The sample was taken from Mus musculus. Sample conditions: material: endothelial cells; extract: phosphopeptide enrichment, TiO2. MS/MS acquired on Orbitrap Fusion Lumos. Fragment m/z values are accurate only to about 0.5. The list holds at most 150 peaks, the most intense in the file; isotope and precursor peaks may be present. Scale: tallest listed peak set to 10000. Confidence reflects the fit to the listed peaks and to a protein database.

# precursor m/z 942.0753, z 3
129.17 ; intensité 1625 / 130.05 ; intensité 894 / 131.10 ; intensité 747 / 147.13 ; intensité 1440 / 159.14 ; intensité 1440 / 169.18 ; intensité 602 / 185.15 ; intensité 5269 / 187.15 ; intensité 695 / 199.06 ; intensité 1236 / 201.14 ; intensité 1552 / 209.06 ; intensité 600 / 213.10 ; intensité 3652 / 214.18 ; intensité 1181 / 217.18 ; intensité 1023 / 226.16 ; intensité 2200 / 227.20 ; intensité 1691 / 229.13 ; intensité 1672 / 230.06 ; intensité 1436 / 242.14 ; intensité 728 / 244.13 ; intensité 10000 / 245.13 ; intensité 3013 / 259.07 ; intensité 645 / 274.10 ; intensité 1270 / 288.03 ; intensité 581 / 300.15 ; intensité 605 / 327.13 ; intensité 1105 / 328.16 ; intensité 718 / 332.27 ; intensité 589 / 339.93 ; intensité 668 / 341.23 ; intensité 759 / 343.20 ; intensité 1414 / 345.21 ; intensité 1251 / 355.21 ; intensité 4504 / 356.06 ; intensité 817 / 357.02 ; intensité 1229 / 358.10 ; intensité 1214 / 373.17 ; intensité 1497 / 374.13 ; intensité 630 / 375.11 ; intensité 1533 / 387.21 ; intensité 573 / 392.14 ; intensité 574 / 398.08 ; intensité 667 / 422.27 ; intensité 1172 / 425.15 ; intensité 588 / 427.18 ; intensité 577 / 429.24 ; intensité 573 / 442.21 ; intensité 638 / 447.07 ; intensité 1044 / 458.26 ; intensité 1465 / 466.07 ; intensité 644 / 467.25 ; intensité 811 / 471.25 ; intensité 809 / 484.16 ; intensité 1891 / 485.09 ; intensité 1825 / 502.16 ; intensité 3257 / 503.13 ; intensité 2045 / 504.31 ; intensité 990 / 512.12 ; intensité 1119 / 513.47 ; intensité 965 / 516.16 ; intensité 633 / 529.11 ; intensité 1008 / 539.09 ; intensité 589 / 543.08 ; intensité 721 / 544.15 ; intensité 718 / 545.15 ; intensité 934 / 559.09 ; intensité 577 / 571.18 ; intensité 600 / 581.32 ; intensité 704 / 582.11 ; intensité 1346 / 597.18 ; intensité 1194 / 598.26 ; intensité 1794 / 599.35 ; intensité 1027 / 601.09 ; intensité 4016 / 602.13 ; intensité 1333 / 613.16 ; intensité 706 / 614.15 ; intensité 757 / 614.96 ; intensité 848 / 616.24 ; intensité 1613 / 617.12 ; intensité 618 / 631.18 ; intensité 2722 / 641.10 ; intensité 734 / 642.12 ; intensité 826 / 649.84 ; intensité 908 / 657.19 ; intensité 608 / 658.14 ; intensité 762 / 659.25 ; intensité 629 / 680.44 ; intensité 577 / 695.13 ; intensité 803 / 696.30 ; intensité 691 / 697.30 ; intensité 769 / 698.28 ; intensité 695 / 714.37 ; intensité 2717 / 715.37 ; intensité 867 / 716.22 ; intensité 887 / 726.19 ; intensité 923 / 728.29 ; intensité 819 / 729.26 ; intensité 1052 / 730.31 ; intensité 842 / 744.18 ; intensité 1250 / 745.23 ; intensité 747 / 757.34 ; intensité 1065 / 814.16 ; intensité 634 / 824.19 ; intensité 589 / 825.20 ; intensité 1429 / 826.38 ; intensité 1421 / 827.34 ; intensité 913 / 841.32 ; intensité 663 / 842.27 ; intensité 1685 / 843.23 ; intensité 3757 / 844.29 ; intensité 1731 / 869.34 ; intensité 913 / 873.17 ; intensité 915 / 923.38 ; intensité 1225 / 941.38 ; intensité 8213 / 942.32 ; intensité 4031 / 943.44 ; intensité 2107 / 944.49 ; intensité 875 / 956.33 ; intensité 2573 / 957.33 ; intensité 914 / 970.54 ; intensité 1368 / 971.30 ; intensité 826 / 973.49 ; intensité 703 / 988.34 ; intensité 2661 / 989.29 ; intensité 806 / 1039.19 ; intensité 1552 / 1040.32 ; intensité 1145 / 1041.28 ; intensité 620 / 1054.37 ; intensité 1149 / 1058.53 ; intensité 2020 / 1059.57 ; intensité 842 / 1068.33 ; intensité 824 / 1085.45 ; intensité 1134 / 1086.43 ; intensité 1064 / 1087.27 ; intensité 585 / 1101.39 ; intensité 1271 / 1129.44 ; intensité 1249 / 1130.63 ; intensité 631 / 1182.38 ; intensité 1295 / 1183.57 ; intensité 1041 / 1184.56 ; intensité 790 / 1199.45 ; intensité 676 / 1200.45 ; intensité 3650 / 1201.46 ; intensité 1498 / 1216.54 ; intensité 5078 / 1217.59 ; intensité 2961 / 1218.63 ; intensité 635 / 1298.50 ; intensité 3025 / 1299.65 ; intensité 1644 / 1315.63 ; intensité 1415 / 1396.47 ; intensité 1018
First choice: VIFS(+79.97)DDS(+79.97)DLEDLVSADTQLVEEPK (confidence 0.99)
Explained intensity: 31%
Cleavages seen: 15 of 23
Source protein: Separin (Espl1, P60330)
Residues: 1388-1411
Protein's organism: Mus musculus
Neutral mass: 2823.204 Da
Residues whose order the peaks leave open: V1-I2, F3-D5, D6-D8, L9-D11, D16-T17
Annotated peaks:
147.13 → y(1)+
185.15 → a(2)+
187.15 → y(3)++
213.10 → b(2)+
244.13 → y(2)+
332.27 → a(3)+
373.17 → y(3)+
429.24 → b(4)-H3PO4+
484.16 → y(4)-H2O+
502.16 → y(4)+
601.09 → y(5)+
602.13 → y(5)+ iso1
642.12 → b(5)+
697.30 → y(6)-NH3+
714.37 → y(6)+
715.37 → y(6)+ iso1
729.26 → a(6)+
842.27 → y(7)+
1039.19 → b(8)+
1040.32 → b(8)+ iso1
1054.37 → b(9)-H3PO4+
1058.53 → y(9)+
1059.57 → y(9)+ iso1
1129.44 → y(10)+
1130.63 → y(10)+ iso1
1216.54 → y(11)+
1217.59 → y(11)+ iso1
1298.50 → b(11)-H3PO4+
1299.65 → b(11)-H3PO4+ iso1
1315.63 → y(12)+
1396.47 → b(11)+